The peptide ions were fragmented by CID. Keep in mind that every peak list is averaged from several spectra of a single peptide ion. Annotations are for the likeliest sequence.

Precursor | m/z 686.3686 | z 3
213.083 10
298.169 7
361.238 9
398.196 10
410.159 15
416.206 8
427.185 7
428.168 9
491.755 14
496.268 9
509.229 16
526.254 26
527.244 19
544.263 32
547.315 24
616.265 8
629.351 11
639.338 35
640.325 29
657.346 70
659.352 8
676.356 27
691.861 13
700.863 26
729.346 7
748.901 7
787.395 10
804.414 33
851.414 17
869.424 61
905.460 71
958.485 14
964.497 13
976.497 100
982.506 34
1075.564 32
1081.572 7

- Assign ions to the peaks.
  - y3 +LTK, 361.24
- y4 +W, 547.32
- y5 +E, 676.36
- y6 +Q, 804.41
- y7 +T, 905.46
- y8 +A, 976.50
- y9 +V, 1075.56
- y12^2+ +PDL, 700.86
- b6, 544.26
- b7 +L, 657.35
- b9 +PD, 869.42
- b10 +L, 982.51
- b11 +V, 1081.57
- y6-NH3, 787.40
- y8-H2O, 958.49
- y12-H2O^2+, 691.86
- b5-H2O, 427.19
- b5-NH3, 428.17
- b6-H2O, 526.25
- b6-NH3, 527.24
- b7-H2O, 639.34
- b7-NH3, 640.33
- b9-H2O, 851.41
- b10-H2O, 964.50
- a7, 629.35
- internal PD, 213.08
- internal PDLVA, 496.27

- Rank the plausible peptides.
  {"QSGATVLPDLVATQEWLTK": "99%"}

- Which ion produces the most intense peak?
  m/z 976.497, ion y8, the last 8 residues (ATQEWLTK), charge 1+.

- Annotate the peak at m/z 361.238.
  The ion y3 gives the peak at m/z 361.238; it corresponds to the last 3 residues (LTK), charge 1+.